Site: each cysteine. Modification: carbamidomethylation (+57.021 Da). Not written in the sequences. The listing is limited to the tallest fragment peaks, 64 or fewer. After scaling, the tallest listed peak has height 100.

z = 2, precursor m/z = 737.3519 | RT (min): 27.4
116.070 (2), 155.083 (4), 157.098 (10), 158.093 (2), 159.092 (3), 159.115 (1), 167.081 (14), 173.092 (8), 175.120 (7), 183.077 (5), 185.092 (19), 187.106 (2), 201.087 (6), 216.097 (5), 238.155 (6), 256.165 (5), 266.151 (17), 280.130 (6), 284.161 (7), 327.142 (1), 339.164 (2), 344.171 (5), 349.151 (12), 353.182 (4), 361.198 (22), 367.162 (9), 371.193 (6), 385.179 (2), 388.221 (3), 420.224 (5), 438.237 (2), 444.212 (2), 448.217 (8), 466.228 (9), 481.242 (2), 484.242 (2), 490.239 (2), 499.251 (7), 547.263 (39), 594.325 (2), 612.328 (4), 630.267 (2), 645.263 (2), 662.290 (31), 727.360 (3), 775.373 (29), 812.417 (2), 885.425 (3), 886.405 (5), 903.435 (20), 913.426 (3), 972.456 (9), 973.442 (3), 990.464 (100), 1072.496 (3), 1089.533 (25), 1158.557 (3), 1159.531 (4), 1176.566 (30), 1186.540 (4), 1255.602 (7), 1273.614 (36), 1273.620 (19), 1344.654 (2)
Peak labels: [(157.098, "PS-28 internal"), (158.093, "y1-17"), (159.092, "immonium W"), (167.081, "PS-18 internal"), (173.092, "a2"), (175.120, "y1"), (183.077, "b2-18"), (185.092, "PS internal"), (187.106, "SV internal"), (201.087, "b2"), (216.097, "SQ internal"), (266.151, "PSV-18 internal"), (280.130, "b3-18"), (284.161, "PSV internal"), (344.171, "y2-17"), (361.198, "y2"), (367.162, "b4-18"), (371.193, "PSVS internal"), (444.212, "SQID internal"), (466.228, "b5-18"), (484.242, "b5"), (490.239, "y3"), (499.251, "PSVSQ internal"), (547.263, "y4"), (645.263, "y5-17"), (662.290, "y5"), (775.373, "y6"), (812.417, "b8"), (885.425, "y7-18"), (886.405, "y7-17"), (903.435, "y7"), (972.456, "y8-18"), (973.442, "y8-17"), (990.464, "y8"), (1072.496, "y9-17"), (1089.533, "y9"), (1158.557, "y10-18"), (1159.531, "y10-17"), (1176.566, "y10"), (1255.602, "y11-18"), (1273.620, "y11"), (1344.654, "y12")]
Possible sequences: {"EAPSVSQIDGEWR": "very high"}
Mods: none
Formula: C63H96N18O23
Calculated monoisotopic mass: 1472.6896 Da
Error: -0.2 ppm
Backbone bonds with an ion: 12 of 12
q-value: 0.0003
Neutral mass: 1472.689 Da

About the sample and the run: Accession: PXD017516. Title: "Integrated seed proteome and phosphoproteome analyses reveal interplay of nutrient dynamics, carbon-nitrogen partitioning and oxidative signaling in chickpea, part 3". Sample organism: Cicer arietinum. Enzyme: trypsin. Acquisition was done on TripleTOF 6600.